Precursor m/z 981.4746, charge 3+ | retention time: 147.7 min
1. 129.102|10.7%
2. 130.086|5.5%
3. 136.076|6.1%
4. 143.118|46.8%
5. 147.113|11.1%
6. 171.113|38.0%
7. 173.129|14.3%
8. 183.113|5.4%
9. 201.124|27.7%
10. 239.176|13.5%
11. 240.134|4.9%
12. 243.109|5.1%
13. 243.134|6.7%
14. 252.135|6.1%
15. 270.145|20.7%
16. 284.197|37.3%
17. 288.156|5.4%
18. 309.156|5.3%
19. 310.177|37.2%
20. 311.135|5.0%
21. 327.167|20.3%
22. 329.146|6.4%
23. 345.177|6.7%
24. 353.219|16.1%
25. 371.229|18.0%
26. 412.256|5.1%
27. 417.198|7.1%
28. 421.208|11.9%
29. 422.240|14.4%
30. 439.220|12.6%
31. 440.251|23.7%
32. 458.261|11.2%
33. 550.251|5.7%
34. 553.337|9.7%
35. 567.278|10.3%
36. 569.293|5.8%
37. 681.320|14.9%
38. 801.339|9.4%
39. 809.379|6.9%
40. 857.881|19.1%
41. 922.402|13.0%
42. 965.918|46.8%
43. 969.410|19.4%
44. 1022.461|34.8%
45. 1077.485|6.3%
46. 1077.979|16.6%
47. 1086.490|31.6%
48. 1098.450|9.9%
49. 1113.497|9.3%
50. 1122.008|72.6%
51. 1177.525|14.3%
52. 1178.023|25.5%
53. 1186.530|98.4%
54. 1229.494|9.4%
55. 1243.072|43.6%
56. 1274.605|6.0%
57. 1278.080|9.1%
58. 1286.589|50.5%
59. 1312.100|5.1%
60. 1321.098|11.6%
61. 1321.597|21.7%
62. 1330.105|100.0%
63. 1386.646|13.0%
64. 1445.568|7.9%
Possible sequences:
1. GLISSIEAQLSELRSEMEC[Carbamidomethyl]QNQEYK, probability 0.99
Elemental formula: C122H200N34O46S2
Calculated mass: 2941.3797 Da
Explained intensity: 92%
Bonds covered: 22 of 24
Measured neutral mass: 2941.402 Da
Stretches of unproven order: G1-L2, S15-E16
Fragment annotation: 129.102 -> y(1)-H2O; 130.086 -> y(1)-NH3; 136.076 -> immonium Y; 143.118 -> a(2); 147.113 -> y(1); 171.113 -> b(2); 173.129 -> IS-CO internal; 183.113 -> IS-H2O internal; 201.124 -> IS internal; 243.109 -> QN internal; 243.134 -> IE internal; 270.145 -> ISS-H2O internal; 284.197 -> b(3); 288.156 -> ISS internal; 310.177 -> y(2); 311.135 -> EAQ-H2O internal; 329.146 -> EAQ internal; 353.219 -> b(4)-H2O; 371.229 -> b(4); 417.198 -> SSIE internal; 421.208 -> y(3)-H2O; 439.220 -> y(3); 440.251 -> b(5)-H2O; 458.261 -> b(5); 550.251 -> y(4)-NH3; 553.337 -> b(6)-H2O; 567.278 -> y(4); 681.320 -> y(5); 801.339 -> y(12)^2; 809.379 -> y(6); 857.881 -> y(13)^2; 922.402 -> y(14)^2; 965.918 -> y(15)^2; 969.410 -> y(7); 1022.461 -> y(16)^2; 1077.485 -> y(17)-H2O^2; 1077.979 -> y(17)-NH3^2; 1086.490 -> y(17)^2; 1098.450 -> y(8); 1113.497 -> y(18)-NH3^2; 1122.008 -> y(18)^2; 1177.525 -> y(19)-H2O^2; 1178.023 -> y(19)-NH3^2; 1186.530 -> y(19)^2; 1229.494 -> y(9); 1243.072 -> y(20)^2; 1278.080 -> y(21)-NH3^2; 1286.589 -> y(21)^2; 1321.098 -> y(22)-H2O^2; 1321.597 -> y(22)-NH3^2; 1330.105 -> y(22)^2; 1386.646 -> y(23)^2; 1445.568 -> y(11)

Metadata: The sample material stems from Homo sapiens. Fragmentation by HCD.